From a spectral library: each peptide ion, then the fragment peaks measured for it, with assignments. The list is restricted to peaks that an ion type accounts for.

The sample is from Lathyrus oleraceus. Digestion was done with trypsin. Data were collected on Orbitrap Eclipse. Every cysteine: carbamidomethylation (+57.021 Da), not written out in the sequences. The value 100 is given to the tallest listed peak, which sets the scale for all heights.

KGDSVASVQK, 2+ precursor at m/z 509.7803
84.044 / 28.4 (imm Q-17)
84.080 / 65.8 (imm K-17)
101.071 / 66.5 (imm Q)
129.102 / 100.0 (y1-18)
130.086 / 20.0 (y1-17)
147.112 / 31.6 (y1)
258.146 / 17.8 (y2-17)
275.173 / 11.7 (y2)
283.139 / 12.8 (b3-18)
301.149 / 8.8 (b3)
374.240 / 7.9 (y3)
428.207 / 12.5 (b9-17^2+)
436.720 / 13.9 (b9^2+)
437.212 / 24.3 (y9-17^2+)
445.724 / 8.6 (y9^2+)
500.776 / 26.2 (prec-18^2+)
501.268 / 39.0 (prec-17^2+)
532.308 / 13.1 (y5)
627.314 / 10.4 (b7-18)
645.324 / 10.8 (b7)
718.415 / 13.4 (y7)
726.372 / 9.0 (b8-18)
744.388 / 24.8 (b8)
872.438 / 20.3 (b9)
890.452 / 58.7 (y9)
Confidence: secure

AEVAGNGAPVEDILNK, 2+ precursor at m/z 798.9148
129.102 / 3.4 (y1-18)
143.118 / 2.3 (internal VA-28)
147.113 / 2.4 (y1)
171.113 / 2.6 (internal VA)
173.092 / 16.1 (a2)
201.087 / 33.2 (b2)
228.135 / 2.2 (internal LN)
243.109 / 2.4 (internal AGN)
261.156 / 12.1 (y2)
282.146 / 2.5 (b3-18)
300.156 / 25.8 (b3)
326.173 / 3.8 (internal PVE)
371.192 / 4.3 (b4)
374.241 / 10.2 (y3)
400.219 / 2.0 (a5)
428.215 / 2.8 (b5)
441.199 / 13.9 (internal PVED)
464.262 / 4.4 (y8^2+)
487.325 / 8.9 (y4)
525.231 / 6.8 (b6-17)
542.259 / 2.0 (b6)
554.281 / 8.0 (internal PVEDI)
581.270 / 2.1 (b7-18)
582.253 / 6.6 (b7-17)
599.280 / 2.9 (b7)
602.352 / 9.2 (y5)
652.306 / 3.3 (b8-18)
653.292 / 6.0 (b8-17)
667.366 / 7.4 (internal PVEDIL)
670.314 / 2.1 (b8)
689.872 / 2.5 (y14-18^2+)
731.395 / 9.3 (y6)
789.906 / 3.4 (prec-18^2+)
927.514 / 100.0 (y8)
998.551 / 9.7 (y9)
1055.573 / 27.6 (y10)
1169.615 / 12.7 (y11)
1209.612 / 5.6 (y12-17)
1223.584 / 3.0 (b13)
1226.638 / 32.4 (y12)
1280.652 / 5.1 (y13-17)
1297.675 / 17.7 (y13)
Confidence: secure

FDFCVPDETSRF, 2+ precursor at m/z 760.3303
120.081 / 14.4 (imm F)
133.043 / 1.2 (imm C(cam))
232.111 / 2.8 (internal CV-28)
235.108 / 4.2 (a2)
260.106 / 1.5 (internal CV)
263.103 / 10.6 (b2)
308.106 / 6.5 (internal FC)
407.175 / 2.3 (internal FCV)
410.171 / 6.3 (b3)
423.134 / 4.0 (internal DFC)
426.199 / 1.7 (y7^2+)
510.267 / 3.3 (y4)
522.202 / 2.9 (internal DFCV)
542.207 / 3.1 (a4)
570.202 / 5.1 (b4)
639.310 / 10.6 (y5)
641.276 / 1.7 (a5)
669.275 / 2.4 (b5)
686.311 / 1.8 (internal PDETSR)
754.335 / 2.9 (y6)
833.377 / 1.5 (y7-18)
834.362 / 3.1 (y7-17)
851.388 / 100.0 (y7)
950.456 / 16.0 (y8)
1110.486 / 11.4 (y9)
1257.552 / 3.4 (y10)
1372.577 / 1.1 (y11)
Confidence: secure